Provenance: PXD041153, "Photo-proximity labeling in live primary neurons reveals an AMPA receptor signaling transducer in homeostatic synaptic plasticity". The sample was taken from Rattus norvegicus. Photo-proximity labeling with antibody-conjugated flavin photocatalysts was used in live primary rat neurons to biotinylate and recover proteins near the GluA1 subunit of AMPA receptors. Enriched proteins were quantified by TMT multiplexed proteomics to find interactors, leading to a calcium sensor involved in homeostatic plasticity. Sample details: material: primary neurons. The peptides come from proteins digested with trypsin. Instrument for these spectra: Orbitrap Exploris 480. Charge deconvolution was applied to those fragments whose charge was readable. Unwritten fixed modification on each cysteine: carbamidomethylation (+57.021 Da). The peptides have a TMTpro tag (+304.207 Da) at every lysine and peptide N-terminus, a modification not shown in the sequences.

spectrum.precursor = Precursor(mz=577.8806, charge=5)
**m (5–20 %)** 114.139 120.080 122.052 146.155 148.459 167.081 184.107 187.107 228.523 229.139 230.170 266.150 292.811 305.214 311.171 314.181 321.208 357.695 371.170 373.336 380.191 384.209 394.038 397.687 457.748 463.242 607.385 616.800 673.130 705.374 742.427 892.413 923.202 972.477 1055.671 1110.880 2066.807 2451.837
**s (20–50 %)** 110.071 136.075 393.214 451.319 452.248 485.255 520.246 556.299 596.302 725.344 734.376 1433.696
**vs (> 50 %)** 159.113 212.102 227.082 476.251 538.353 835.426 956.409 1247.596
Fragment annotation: 520.246 = y6, 734.376 = y8 +TI, 835.426 = y9 +T, 972.477 = y10 +H, 1247.596 = y13 +STS, 1433.696 = y15 +SV, 452.248 = b1 +M(+15.99), 596.302 = b3 +SG, 725.344 = b4 +E, 956.409 = b6 +CA, 892.413 = b6-64, 311.171 = internal PNV, 110.071 = Imm-H, 305.214 = cleaved tag
Top hit: M(+15.99)SGECAPNVSVSVSTSHTTISGGGSR
Certainty: probable
Chemical formula: C109[13C]7H194N34[15N]2O45S2
Bonds covered: 10 of 25
From protein: Keratin, type II cytoskeletal 1 (KRT1, P04264)
Taxon: Homo sapiens
Order not shown by the fragments: S2-G3, C5-A6, P7-V11, S12-V13, S14-S16, T19-I20, S21-R26